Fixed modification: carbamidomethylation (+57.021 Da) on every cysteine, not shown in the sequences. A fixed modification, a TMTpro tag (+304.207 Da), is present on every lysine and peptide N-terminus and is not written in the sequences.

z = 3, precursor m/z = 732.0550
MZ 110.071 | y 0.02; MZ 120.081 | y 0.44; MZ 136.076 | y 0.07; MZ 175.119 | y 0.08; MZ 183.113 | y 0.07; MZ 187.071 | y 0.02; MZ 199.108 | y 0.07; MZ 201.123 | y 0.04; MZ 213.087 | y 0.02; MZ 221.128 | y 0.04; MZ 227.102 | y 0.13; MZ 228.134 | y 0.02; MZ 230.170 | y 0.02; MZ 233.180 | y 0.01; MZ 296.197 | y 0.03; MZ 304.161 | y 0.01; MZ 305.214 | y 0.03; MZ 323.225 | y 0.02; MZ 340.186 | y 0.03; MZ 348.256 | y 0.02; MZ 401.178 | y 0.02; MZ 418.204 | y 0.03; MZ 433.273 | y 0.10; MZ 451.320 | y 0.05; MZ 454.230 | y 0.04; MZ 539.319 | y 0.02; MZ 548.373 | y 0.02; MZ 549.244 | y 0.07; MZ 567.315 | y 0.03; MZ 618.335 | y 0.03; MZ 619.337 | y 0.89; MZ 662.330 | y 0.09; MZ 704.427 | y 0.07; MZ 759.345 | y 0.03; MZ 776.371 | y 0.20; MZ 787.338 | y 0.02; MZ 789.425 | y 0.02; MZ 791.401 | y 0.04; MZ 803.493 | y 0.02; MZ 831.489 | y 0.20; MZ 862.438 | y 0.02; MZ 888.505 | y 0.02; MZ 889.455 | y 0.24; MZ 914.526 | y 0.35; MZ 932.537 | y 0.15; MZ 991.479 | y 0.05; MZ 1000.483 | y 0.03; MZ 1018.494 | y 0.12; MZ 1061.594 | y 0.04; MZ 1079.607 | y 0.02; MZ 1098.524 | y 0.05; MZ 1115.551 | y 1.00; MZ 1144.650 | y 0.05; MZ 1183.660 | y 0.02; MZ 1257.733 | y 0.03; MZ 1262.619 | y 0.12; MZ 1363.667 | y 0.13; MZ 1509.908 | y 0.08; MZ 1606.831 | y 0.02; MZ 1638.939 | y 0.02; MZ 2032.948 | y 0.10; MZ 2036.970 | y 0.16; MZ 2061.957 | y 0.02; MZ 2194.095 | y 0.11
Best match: QADIVTFPEINLMNER, 99%
Elemental formula: C90[13C]7H157N23[15N]2O30S | Intensity explained: 81% | Cleavages seen: 13 of 15 | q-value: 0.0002 | Neutral mass: 2193.143 Da
Matched peaks: imm(F) (120.081), y1 (175.119), internal VT-H2O (183.113), internal AD (187.071), internal PE-CO (199.108), internal VT (201.123), internal PE (227.102), internal IN (228.134), y2 (304.161), tag ion (305.214), internal PEI (340.186), y3-NH3 (401.178), y3 (418.204), b1 (433.273), internal PEIN (454.230), y4 (549.244), internal PEINL (567.315), b3 (619.337), y5 (662.330), y6-NH3 (759.345), y6 (776.371), a5 (803.493), b5 (831.489), y7 (889.455), b6-H2O (914.526), b6 (932.537), y8-H2O (1000.483), y8 (1018.494), b7-H2O (1061.594), b7 (1079.607), y9-NH3 (1098.524), y9 (1115.551), y10 (1262.619), y11 (1363.667)

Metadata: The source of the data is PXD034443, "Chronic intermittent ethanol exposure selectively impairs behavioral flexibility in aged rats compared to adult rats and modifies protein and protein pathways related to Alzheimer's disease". Organism: Rattus norvegicus. Sample details: material: hippocampus; time: aged (70 weeks old at start); tmt mix: ethanol gavage and water gavage rats; fraction: 24. Peptides were generated by digestion with trypsin. Acquisition instrument: Q Exactive HF.